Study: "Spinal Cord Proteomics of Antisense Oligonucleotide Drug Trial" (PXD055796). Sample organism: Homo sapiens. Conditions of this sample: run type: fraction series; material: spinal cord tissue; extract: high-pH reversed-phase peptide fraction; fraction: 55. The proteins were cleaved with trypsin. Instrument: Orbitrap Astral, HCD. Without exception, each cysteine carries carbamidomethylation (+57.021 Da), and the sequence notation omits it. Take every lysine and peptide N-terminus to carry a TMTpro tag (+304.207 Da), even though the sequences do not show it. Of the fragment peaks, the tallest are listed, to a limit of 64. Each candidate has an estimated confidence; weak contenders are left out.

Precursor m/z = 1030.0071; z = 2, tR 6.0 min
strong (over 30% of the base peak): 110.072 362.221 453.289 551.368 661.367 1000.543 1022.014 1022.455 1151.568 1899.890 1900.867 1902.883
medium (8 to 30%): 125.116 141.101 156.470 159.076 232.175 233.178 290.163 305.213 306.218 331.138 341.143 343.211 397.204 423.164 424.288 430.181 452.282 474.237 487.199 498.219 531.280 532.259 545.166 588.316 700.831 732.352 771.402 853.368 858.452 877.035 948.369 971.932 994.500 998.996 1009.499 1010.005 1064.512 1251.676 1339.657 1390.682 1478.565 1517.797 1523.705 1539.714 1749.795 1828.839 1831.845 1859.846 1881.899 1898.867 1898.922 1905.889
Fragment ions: 305.213 is cleaved tag; 343.211 is y3-H2O; 424.288 is a1; 452.282 is b1; 771.402 is y7-H2O
Candidates, best first: {"FSNQETCVEIGESVR": "uncertain"}
Measured neutral mass: 2058.000 Da